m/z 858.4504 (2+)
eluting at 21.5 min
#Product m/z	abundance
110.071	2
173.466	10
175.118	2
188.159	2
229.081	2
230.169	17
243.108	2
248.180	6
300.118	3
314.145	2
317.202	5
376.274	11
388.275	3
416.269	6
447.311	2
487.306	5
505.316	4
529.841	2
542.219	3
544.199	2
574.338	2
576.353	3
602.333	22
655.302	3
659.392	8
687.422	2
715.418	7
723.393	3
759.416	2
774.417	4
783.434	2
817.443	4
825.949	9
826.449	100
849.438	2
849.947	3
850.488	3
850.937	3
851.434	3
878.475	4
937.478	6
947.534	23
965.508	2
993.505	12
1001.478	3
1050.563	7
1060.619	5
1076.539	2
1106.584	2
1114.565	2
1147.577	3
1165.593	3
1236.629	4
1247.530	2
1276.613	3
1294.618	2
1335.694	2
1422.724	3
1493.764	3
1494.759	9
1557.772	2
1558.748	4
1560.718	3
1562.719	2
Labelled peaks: {"y1 +K[TMT6plex]": 376.27, "y2 +E": 505.32, "y3 +A": 576.35, "y4 +M[Oxidation]": 723.39, "y6 +YD": 1001.48, "y7 +I": 1114.57, "b1 +[TMT6plex]-S": 317.20, "b2 +V": 416.27, "b3 +A": 487.31, "b4 +D": 602.33, "b5 +I": 715.42, "b6 +Y": 878.48, "b7 +D": 993.51, "y4-CH4SO": 659.39, "y5-CH4SO": 774.42, "y6-CH4SO": 937.48, "y7-CH4SO": 1050.56, "y8-CH4SO": 1165.59, "y9-CH4SO": 1236.63, "y10-CH4SO": 1335.69, "b8-CH4SO": 1076.54, "b9-CH4SO": 1147.58, "a2": 388.28, "a4": 574.34, "a5": 687.42, "a6": 850.49, "a7": 965.51, "p-CH4SO 2+": 826.45, "p-H2O 2+": 849.44, "tag ion": 230.17, "p-H2O 2+ iso1": 849.95}
Match: [TMT6plex]-SVADIYDM[Oxidation]AEK[TMT6plex]
Confidence: 99%
Competing matches: n/a
Modified residues: a TMT 6/10/11-plex tag on the N-terminus, oxidation on M8 and a TMT 6/10/11-plex tag on K11
Formula: C69[13C]8H124N14[15N]2O25S
Monoisotopic mass: 1714.8853 Da
Mass error: +0.5 ppm
Backbone bonds with an ion: 10 of 10
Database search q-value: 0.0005
Protein's organism: Chaetomium thermophilum

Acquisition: Sample: Thermochaetoides thermophila. Experimental condition: strain: CGMCC 3.17990; material: mycelium; medium: CCM medium; time: 3 days growth; temperature: 30, 50 and 55 °C mixed in one TMT set; fraction: 12. Proteolytic enzyme: trypsin. Precursors were fragmented using HCD; instrument: Q Exactive Plus.